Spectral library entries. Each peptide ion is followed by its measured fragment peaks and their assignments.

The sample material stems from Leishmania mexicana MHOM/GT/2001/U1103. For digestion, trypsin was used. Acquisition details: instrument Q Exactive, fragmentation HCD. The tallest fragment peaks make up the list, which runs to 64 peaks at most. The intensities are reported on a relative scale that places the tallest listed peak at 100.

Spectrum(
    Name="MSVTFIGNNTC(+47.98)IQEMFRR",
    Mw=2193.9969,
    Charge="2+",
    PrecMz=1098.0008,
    mz=[201.0693,219.0795,221.1277,231.1128,233.1653,249.1230,251.1498,261.1588,270.1446,288.1545,300.1374,314.1916,318.1481,322.1875,330.1814,331.1418,331.2203,398.2149,399.2027,401.1851,417.2137,419.1946,431.1747,435.2198,449.1834,453.2295,461.2606,478.2892,490.2610,548.2546,549.2981,564.2622,582.2725,592.3044,609.3273,692.3132,710.3267,721.3453,738.3780,805.4031,806.3942,807.4481,823.4138,832.3822,848.4168,849.4055,866.4296,890.4321,962.4794,979.5059,1032.5048,1130.5006,1231.5515,1232.5621,1249.6307,1264.6270,1345.6123,1459.6169,1499.6277,1516.6632,1612.6996,1629.7544,1776.8197,1823.9384],
    intensity=[10,23,9,8,8,24,10,8,29,11,27,8,8,26,10,12,11,7,11,44,28,8,10,11,12,43,30,40,8,9,8,11,34,44,63,46,88,27,44,8,23,10,36,19,10,99,89,8,36,39,11,41,22,23,7,10,10,11,23,100,7,30,10,19],
    ann=["b2-H2O","b2","internal-TF-CO","internal-TF-H2O","internal-FI-CO","internal-TF","","internal-FI","internal-SVT-H2O","internal-SVT","b3-H2O","y2-NH3","b3","","","","y2","","","b4-H2O","","b4","","internal-MFR","","","y3-NH3","y3","","b5-H2O","","internal-EMFR","","y4-NH3","y4","","","y5-NH3","y5","","","","","","y6-H2O","y6-NH3","y6","","y7-NH3","y7","","y8","y9","y9 13C","","","y10","y11","y12-NH3","y12","y13-NH3","y13","y14",""]
)
Estimated confidence: 0.90

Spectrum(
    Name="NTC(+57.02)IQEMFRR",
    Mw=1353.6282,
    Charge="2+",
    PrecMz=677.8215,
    mz=[188.1031,192.1020,198.0864,201.1230,212.1021,215.1152,215.1392,216.0977,237.1229,240.0970,242.1494,246.1264,251.1498,258.1084,258.1446,262.0856,267.1095,274.1224,285.1196,303.0820,303.1762,314.1920,332.0996,340.1864,358.1164,359.1028,360.1041,376.1292,386.2018,398.2034,417.1235,461.2604,486.2909,503.2520,564.2698,565.2687,582.2729,592.3003,609.3288,620.8029,649.3607,669.3083,692.3185,710.3260,721.3444,763.4066,789.3743,806.3968,824.4090,832.3763,849.4031,866.4282,919.4833,937.4924,962.4860,979.5200,983.4474,1079.5104,1122.5199,1139.5403,1180.5391,1198.5419,1199.5267,1233.5370],
    intensity=[39,23,12,9,14,13,15,39,15,32,8,34,8,18,19,27,16,7,23,50,18,13,13,9,29,8,17,50,12,8,15,21,51,14,16,19,14,34,24,12,10,21,17,15,54,8,7,21,8,37,100,19,12,8,56,12,7,16,39,14,8,38,16,8],
    ann=["a2","","b2-H2O","","","","","b2","","internal-QE-H2O","internal-IQ","internal-C(+57.02)I-CO","","internal-QE","","internal-TC(+57.02)","","internal-C(+57.02)I","","","","y2-NH3","","","b3-H2O","b3-NH3","","b3","","","","y3-NH3","","","","","","y4-NH3","y4","y9²⁺","","precursor-NH3²⁺","","","y5-NH3","","","","","","y6-NH3","y6","","","y7-NH3","y7","","","y8-NH3","y8","b9","","",""]
)
Estimated confidence: 0.99

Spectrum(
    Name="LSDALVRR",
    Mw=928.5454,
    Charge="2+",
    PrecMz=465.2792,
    mz=[183.1126,185.1291,188.0741,195.0750,197.1282,199.1804,201.1232,213.0858,213.1222,225.1234,226.0828,226.1547,227.1757,231.0976,233.0950,241.0818,242.1496,244.0927,244.1655,249.1594,261.0899,262.1394,269.1054,307.7087,323.2096,340.2593,341.2198,357.1779,372.1871,373.1710,383.1488,387.1878,390.1981,413.2619,451.2273,458.3094,468.2536,503.2821,526.3445,552.3669,553.3575,561.8080,579.2889,584.3447,597.3824,616.3671,642.3550,651.3441,652.3552,660.3706,675.3896,680.4232,708.3305,712.4129,729.4492,730.9189,745.4189,756.4395,773.4526,781.4197,799.4421,809.4634,816.4678,880.5031],
    intensity=[10,10,21,13,10,59,79,13,10,10,10,72,58,20,23,12,27,20,100,13,13,60,12,36,17,9,73,29,43,68,11,10,35,17,12,14,31,94,15,11,10,9,16,10,22,42,10,10,30,9,10,19,13,21,69,18,17,13,16,18,38,11,15,14],
    ann=["b2-H2O","","","","","","b2","","","","","","","","","","","","","","","","","y5²⁺","","","","","","","","b4","","y3-NH3","","","","","y4-NH3","","","","","","y5-NH3","","","","","","","","","y6-NH3","","","","","","","y7-NH3","","y7",""]
)
Estimated confidence: 0.98

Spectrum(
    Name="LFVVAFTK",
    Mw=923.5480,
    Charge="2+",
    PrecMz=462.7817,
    mz=[187.1082,191.1181,199.1439,201.1229,212.1392,213.1232,219.1133,219.1488,221.1280,230.1495,231.1134,233.1646,247.1438,248.1604,249.1231,261.1595,270.1809,273.1599,274.1580,301.1907,302.1497,318.1810,320.1605,330.1803,346.2124,359.0283,360.2271,366.1807,371.2286,372.2286,373.2233,377.2191,389.2537,391.2338,395.2286,401.2178,417.2496,419.2284,431.2296,448.2564,465.2492,466.2655,500.2834,518.2991,547.3219,565.3338,646.3925,664.4016,811.4721],
    intensity=[2,12,34,2,4,2,12,21,8,16,3,100,20,62,11,34,39,5,2,3,6,11,10,2,12,5,2,2,2,2,2,7,9,1,39,6,10,6,2,8,2,45,2,2,4,30,3,32,8],
    ann=["","internal-AF-CO","internal-VV","","","","internal-AF","internal-FV-CO","internal-FT-CO","y2-H2O","internal-FT-H2O","a2","internal-FV","y2","internal-FT","b2","internal-VVA","","","","internal-AFT-H2O","internal-VAF","internal-AFT","","internal-FVV","","b3","","","","","y3-H2O","","","y3","","internal-FVVA","internal-VAFT","","y4-H2O","","y4","","","y5-H2O","y5","y6-H2O","y6","y7"]
)
Estimated confidence: 0.99